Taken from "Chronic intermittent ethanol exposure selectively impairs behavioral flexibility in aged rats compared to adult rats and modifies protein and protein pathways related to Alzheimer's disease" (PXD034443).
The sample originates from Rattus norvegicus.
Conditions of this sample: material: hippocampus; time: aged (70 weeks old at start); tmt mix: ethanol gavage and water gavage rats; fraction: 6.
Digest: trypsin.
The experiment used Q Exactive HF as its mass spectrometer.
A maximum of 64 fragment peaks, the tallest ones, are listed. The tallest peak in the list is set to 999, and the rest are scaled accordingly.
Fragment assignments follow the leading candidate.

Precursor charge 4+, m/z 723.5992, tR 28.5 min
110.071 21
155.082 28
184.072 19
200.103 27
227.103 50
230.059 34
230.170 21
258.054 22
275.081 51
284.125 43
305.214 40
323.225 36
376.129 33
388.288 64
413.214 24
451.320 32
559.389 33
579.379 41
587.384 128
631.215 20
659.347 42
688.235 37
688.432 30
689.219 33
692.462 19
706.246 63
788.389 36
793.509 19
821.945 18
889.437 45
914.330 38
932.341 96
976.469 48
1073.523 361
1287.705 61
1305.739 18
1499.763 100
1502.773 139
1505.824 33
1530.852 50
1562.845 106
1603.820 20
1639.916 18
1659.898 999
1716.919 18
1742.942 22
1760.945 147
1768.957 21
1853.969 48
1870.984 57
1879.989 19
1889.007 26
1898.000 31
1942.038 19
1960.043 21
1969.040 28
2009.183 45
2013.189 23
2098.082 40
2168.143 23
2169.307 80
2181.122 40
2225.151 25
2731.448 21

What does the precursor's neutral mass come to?
That works out to 2890.368 Da: (m/z − 1.00728) × 4.

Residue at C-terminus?
R, arginine.

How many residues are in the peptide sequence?
Length: 25 residues.

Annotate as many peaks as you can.
1659.90: y13
1073.52: y10
1760.95: y14
587.38: internal-PGK(+304.21)
1562.85: y12
932.34: b9
706.25: b7
1870.98: y15-H2O
275.08: b2
227.10: internal-PE
976.47: y9
889.44: y8
284.13: internal-EGP
659.35: y6
305.21: intact tag
914.33: b9-H2O
688.24: b7-H2O
788.39: y7
376.13: b3
689.22: b7-NH3
1505.82: y11
688.43: internal-TPGK(+304.21)
155.08: internal-GP
200.10: internal-AQ
1889.01: y15
2225.15: y19-H2O
413.21: y4-NH3
2168.14: y18-H2O
1742.94: y14-H2O
258.05: b2-NH3
1960.04: y16
631.22: b6-H2O
1942.04: y16-H2O
821.95: y13-NH3++

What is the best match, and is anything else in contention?
C(+57.02)NTGSEGPEAQTPGK(+304.21)PSTETQPGTR
Reliability: very strong, 99%
Not ruled out: none

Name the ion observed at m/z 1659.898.
That's y13 at m/z 1659.898, in other words the last 13 residues (PGKPSTETQPGTR), charge 1+.